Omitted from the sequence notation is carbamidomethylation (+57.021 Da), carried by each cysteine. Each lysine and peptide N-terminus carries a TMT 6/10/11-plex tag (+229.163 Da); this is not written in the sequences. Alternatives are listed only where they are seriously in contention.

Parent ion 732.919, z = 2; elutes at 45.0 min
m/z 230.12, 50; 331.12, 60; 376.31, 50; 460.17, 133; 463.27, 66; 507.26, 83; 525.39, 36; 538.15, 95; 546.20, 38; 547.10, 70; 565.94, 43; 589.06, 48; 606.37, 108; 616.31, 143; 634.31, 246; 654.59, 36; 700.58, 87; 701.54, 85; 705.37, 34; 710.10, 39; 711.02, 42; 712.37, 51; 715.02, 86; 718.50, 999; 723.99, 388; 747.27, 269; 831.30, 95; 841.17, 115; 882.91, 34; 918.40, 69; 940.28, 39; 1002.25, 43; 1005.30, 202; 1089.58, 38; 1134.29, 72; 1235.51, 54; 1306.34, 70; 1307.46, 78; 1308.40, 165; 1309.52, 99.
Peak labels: {"y(1)": 376.31, "y(2)": 463.27, "y(5)": 718.50, "y(6)": 831.30, "y(7)": 918.40, "y(8)": 1005.30, "b(1)": 331.12, "b(2)": 460.17, "b(3)": 547.10, "b(4)": 634.31, "b(5)": 747.27, "b(8)": 1002.25, "b(9)": 1089.58, "b(4)-H2O": 616.31, "a(4)": 606.37, "precursor-H2O^2+": 723.99}
Putative peptide: TESSLPSASK 99%
Modifications: only the fixed ones; Molecular formula: C57[13C]8H111N13[15N]2O22; Calculated mass: 1463.8237 Da; Explained intensity: 65%; Bonds covered: 7 of 9; Specificity: one end was not made by the enzyme; Order taken from the database: P6-A8

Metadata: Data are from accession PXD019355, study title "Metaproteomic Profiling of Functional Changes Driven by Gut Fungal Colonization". The sample was taken from Mus musculus. Recorded for this sample: material: jejunal tissue. Peptides were generated by digestion with trypsin. The measurements used Orbitrap Fusion Lumos as the mass spectrometer and CID for fragmentation. MS2 resolution: low (0.5 m/z tolerance).